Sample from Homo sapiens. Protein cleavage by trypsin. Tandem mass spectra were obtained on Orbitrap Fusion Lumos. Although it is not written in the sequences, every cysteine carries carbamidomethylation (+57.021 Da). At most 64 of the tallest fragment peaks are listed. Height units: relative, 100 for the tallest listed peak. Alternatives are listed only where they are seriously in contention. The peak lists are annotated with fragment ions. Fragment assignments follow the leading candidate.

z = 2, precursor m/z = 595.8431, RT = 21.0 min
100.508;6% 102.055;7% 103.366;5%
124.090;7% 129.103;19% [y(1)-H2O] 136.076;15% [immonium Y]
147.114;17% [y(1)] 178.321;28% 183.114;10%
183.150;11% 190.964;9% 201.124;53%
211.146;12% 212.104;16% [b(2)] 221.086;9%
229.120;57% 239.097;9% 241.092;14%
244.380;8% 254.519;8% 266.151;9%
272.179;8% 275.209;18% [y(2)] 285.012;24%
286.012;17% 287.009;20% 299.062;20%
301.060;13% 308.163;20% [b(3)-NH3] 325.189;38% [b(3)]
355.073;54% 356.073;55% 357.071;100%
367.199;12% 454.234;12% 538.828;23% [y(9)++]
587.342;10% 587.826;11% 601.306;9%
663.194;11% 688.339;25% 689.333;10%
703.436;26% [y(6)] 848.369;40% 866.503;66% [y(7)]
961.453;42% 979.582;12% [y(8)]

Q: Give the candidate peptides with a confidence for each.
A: NPIYSLIDKK
P(correct): 99%
Probable second peptide in the scan: VELCSFSGYK, charge 2, m/z 595.28; its peaks: 229.120 b(2) | 367.199 y(3) | 454.234 y(4) | 688.339 y(6) | 848.369 y(7) | 961.453 y(8)